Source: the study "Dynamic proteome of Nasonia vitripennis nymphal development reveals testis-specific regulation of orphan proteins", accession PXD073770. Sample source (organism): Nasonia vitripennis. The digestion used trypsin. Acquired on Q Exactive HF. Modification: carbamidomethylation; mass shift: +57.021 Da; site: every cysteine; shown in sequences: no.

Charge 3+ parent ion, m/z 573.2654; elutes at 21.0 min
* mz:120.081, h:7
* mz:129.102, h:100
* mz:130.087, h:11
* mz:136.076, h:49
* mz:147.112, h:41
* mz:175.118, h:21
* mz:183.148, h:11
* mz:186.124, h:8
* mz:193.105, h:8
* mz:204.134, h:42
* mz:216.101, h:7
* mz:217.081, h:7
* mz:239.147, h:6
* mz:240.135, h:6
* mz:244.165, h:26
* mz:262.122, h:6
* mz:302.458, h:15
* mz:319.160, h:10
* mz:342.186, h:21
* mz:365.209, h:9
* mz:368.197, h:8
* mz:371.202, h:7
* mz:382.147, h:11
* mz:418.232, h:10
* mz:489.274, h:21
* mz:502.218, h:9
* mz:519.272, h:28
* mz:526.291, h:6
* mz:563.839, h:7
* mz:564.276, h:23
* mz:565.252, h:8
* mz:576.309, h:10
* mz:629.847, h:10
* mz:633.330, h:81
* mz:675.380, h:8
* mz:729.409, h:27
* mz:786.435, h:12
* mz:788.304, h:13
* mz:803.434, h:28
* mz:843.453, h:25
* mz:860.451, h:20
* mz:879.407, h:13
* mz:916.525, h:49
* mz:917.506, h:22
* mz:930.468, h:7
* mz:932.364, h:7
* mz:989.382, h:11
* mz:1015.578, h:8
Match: RGQCNGDSGGPLTVDGK [highly likely]
Calculated monoisotopic mass: 1716.7849 Da | Matched intensity: 43% | Neutral mass: 1716.774 Da | Residues the ladder does not order: R1-Q3, N5-D7, P11-L12
Peak annotations: y1-18 at 129.102, y2 at 204.134, y1 at 147.112, y5 at 519.272, y7 at 729.409, y9 at 843.453, b3 at 342.186, b7 at 788.304, y8 at 786.435, y1-17 at 130.087, b10 at 989.382, y3 at 319.160, y4 at 418.232, b4 at 502.218, y7^2 at 365.209, y2-18 at 186.124, b9 at 932.364